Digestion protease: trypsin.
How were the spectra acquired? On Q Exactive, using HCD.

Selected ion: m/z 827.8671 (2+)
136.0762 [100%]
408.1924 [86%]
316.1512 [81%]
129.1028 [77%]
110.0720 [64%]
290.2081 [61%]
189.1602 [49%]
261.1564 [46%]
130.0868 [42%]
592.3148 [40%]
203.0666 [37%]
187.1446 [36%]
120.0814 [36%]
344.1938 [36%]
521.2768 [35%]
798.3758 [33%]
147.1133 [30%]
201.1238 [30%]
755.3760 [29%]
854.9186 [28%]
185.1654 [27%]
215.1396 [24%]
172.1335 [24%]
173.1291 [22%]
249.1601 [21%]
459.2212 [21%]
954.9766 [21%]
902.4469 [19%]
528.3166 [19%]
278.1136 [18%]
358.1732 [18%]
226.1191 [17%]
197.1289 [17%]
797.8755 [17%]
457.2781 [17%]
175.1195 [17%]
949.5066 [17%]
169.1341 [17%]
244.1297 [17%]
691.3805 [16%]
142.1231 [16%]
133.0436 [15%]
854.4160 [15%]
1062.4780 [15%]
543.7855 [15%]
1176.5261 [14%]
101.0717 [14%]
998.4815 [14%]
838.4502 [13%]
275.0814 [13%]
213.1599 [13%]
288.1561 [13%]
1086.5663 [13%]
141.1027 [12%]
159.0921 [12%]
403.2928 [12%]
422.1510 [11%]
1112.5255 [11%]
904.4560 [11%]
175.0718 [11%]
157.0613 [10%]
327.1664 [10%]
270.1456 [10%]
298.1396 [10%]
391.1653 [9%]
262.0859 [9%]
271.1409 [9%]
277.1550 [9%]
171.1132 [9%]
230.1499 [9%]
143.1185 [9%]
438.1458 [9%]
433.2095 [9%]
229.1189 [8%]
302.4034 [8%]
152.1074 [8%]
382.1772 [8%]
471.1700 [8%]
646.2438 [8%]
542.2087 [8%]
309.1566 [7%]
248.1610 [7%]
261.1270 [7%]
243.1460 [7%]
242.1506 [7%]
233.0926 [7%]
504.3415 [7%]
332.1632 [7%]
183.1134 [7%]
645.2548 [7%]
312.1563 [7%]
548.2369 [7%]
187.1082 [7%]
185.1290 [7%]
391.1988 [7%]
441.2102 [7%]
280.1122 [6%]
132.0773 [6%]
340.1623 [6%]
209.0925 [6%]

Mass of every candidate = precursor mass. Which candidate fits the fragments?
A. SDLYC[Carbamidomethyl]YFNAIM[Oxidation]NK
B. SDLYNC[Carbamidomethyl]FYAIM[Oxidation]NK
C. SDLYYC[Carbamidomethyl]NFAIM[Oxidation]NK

The answer is B. Matching the b and y ions to the spectrum gives 8 for A, 11 for B and 8 for C.

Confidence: 0.99
What each peak is:
F immonium 120.08
y1-18 129.10
y1-17 130.09
C(cam) immonium 133.04
Y immonium 136.08
y1 147.11
a2 175.07
b2 203.07
y2-18 243.15
y2-17 244.13
y2 261.16
a3 288.16
b3-18 298.14
b3 316.15
int(AIM[Oxidation]) 332.16
y3-64 344.19
int(FYA) 382.18
y3-17 391.17
int(LYN) 391.20
y3 408.19
int(NC[Carbamidomethyl]F) 422.15
int(YNC[Carbamidomethyl]) 438.15
y4-64 457.28
int(C[Carbamidomethyl]FY) 471.17
y4 521.28
y5-64 528.32
int(C[Carbamidomethyl]FYA) 542.21
y5 592.31
y6-64 691.38
y6 755.38
y7-64 838.45
y7 902.45
y8-64 998.48
y8 1062.48
y9-64 1112.53
y9 1176.53